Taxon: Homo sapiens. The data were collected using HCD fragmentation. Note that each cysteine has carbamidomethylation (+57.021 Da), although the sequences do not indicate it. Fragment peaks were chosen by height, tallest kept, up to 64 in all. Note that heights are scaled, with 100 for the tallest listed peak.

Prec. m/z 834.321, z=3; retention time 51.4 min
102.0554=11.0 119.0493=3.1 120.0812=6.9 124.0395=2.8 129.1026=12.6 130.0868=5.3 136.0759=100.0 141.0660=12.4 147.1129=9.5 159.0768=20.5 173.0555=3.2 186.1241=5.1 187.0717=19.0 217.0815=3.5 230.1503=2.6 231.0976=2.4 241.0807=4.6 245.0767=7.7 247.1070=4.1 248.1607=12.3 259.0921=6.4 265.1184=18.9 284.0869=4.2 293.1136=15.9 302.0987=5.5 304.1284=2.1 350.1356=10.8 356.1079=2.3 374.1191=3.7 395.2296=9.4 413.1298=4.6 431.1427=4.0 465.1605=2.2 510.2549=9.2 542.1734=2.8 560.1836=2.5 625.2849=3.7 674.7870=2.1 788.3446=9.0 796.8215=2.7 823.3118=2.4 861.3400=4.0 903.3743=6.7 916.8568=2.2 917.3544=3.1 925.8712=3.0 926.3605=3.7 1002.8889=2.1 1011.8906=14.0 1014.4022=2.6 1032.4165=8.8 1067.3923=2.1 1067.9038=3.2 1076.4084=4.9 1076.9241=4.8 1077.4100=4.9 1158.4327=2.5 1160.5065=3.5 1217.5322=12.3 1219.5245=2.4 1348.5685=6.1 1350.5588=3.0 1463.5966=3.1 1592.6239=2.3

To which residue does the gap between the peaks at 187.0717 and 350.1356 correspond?
A gap of 163.0639 fits tyrosine (Y), residue mass 163.0633.

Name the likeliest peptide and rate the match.
GEYEGDEEEDMGKEDYDDFTK
Conf.: 0.99

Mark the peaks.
[(102.0554, "imm(E)"), (120.0812, "imm(F)"), (129.1026, "y1-H2O"), (130.0868, "y1-NH3"), (136.0759, "imm(Y)"), (147.1129, "y1"), (159.0768, "a2"), (173.0555, "internal-GD"), (186.1241, "internal-GK"), (187.0717, "b2"), (217.0815, "internal-DE-CO"), (230.1503, "y2-H2O"), (231.0976, "internal-EE-CO"), (241.0807, "internal-EE-H2O"), (245.0767, "internal-DE"), (248.1607, "y2"), (259.0921, "internal-EE"), (265.1184, "internal-EY-CO"), (284.0869, "internal-EGD-H2O"), (293.1136, "internal-EY"), (302.0987, "internal-EGD"), (350.1356, "b3"), (356.1079, "internal-DEE-H2O"), (374.1191, "internal-DEE"), (395.2296, "y3"), (431.1427, "internal-EGDE"), (465.1605, "internal-YEGD"), (510.2549, "y4"), (625.2849, "y5"), (674.7870, "y11²⁺"), (788.3446, "y6"), (796.8215, "y13²⁺"), (861.3400, "y14²⁺"), (903.3743, "y7"), (916.8568, "y15-H2O²⁺"), (917.3544, "y15-NH3²⁺"), (925.8712, "y15²⁺"), (1002.8889, "y17-H2O²⁺"), (1011.8906, "y17²⁺"), (1014.4022, "y8-H2O"), (1032.4165, "y8"), (1067.3923, "y18-H2O²⁺"), (1067.9038, "y18-NH3²⁺"), (1076.4084, "y18²⁺"), (1160.5065, "y9"), (1217.5322, "y10"), (1348.5685, "y11"), (1463.5966, "y12"), (1592.6239, "y13")]

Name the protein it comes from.
Zinc finger CCCH domain-containing protein 4 (ZC3H4, Q9UPT8), residues 202 to 222.